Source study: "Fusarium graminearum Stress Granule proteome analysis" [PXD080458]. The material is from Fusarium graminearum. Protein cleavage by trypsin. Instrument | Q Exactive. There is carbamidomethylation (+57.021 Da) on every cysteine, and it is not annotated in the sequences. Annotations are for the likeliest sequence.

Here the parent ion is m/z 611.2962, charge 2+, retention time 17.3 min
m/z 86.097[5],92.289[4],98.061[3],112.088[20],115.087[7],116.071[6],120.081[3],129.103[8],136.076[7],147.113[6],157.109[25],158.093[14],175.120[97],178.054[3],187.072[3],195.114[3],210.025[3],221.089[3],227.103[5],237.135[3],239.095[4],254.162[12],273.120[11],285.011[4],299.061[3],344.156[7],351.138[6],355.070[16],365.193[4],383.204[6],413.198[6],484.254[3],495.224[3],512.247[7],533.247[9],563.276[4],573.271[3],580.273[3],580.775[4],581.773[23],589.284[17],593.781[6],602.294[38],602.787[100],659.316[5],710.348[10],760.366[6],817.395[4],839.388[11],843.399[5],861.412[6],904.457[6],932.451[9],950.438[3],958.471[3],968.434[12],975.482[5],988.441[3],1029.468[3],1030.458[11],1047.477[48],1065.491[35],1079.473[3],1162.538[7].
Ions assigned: 175.120 y1 +R, 563.276 y5, 710.348 y6 +F, 839.388 y7 +E, 968.434 y8 +E, 1065.491 y9 +P, 533.247 y9^2, 254.162 b2 +RP, 383.204 b3 +E, 512.247 b4 +E, 659.316 b5 +F, 760.366 b6 +T, 861.412 b7 +T, 932.451 b8 +A, 1047.477 b9 +D, 157.109 y1-H2O, 158.093 y1-NH3, 273.120 y2-NH3, 344.156 y3-NH3, 237.135 b2-NH3, 365.193 b3-H2O, 495.224 b4-NH3, 843.399 b7-H2O, 1029.468 b9-H2O, 1030.458 b9-NH3, 484.254 a4, 904.457 a8, 602.294 p-H2O^2, 602.787 p-NH3^2, 187.072 AD internal, 227.103 PE internal, 112.088 immonium R-NH3, 120.081 immonium F
Candidates, best first: {"RPEEFTTADR": "secure, 99%"}
Formula: C51H80N16O19
Error: -0.6 ppm
Bonds covered: 9 of 9
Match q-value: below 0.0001
Precursor neutral mass: 1220.578 Da
Order taken from the database: none